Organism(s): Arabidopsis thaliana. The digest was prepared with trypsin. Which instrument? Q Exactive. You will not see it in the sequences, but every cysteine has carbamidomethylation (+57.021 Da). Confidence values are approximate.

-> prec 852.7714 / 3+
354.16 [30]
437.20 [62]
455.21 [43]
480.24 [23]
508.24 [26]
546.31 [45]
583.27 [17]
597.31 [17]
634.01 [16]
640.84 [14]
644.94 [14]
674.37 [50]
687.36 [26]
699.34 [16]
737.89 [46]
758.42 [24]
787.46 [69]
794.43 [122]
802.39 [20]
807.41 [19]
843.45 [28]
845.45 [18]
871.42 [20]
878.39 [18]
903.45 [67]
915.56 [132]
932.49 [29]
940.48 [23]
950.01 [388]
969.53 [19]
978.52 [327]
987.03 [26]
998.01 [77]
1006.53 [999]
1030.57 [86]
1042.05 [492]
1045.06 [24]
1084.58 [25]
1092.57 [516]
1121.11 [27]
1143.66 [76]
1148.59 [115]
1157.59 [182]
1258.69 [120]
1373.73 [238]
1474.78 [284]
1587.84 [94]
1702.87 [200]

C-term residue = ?
Arginine, R.

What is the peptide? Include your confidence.
1. ELETAGGPVDLTDDLDKLQGKWR	secure, 99%

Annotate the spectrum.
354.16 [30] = b3-H2O
437.20 [62] = ?
455.21 [43] = b4-H2O
480.24 [23] = ?
508.24 [26] = ?
546.31 [45] = y4
583.27 [17] = b6-H2O
597.31 [17] = ?
634.01 [16] = ?
640.84 [14] = ?
644.94 [14] = ?
674.37 [50] = y5
687.36 [26] = y11(2+)
699.34 [16] = ?
737.89 [46] = y12(2+)
758.42 [24] = ?
787.46 [69] = y6
794.43 [122] = y13(2+)
802.39 [20] = ?
807.41 [19] = ?
843.45 [28] = ?
845.45 [18] = ?
871.42 [20] = ?
878.39 [18] = ?
903.45 [67] = ?
915.56 [132] = y7
932.49 [29] = ?
940.48 [23] = ?
950.01 [388] = y16(2+)
969.53 [19] = ?
978.52 [327] = y17(2+)
987.03 [26] = ?
998.01 [77] = y18-H2O(2+)
1006.53 [999] = ?
1030.57 [86] = y8
1042.05 [492] = ?
1045.06 [24] = ?
1084.58 [25] = ?
1092.57 [516] = ?
1121.11 [27] = ?
1143.66 [76] = y9
1148.59 [115] = y21-H2O(2+)
1157.59 [182] = y21(2+)
1258.69 [120] = y10
1373.73 [238] = y11
1474.78 [284] = y12
1587.84 [94] = y13
1702.87 [200] = y14

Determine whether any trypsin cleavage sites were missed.
The enzyme failed to cut after K17 and K21, giving a count of 2.

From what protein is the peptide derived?
Plastid-lipid-associated protein 6, chloroplastic (PAP6, Q9LW57), residues 118 to 140 (shared; other genes: 2).

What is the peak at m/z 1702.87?
m/z 1702.87 corresponds to y14, i.e. the last 14 residues (DLTDDLDKLQGKWR), charge 1+.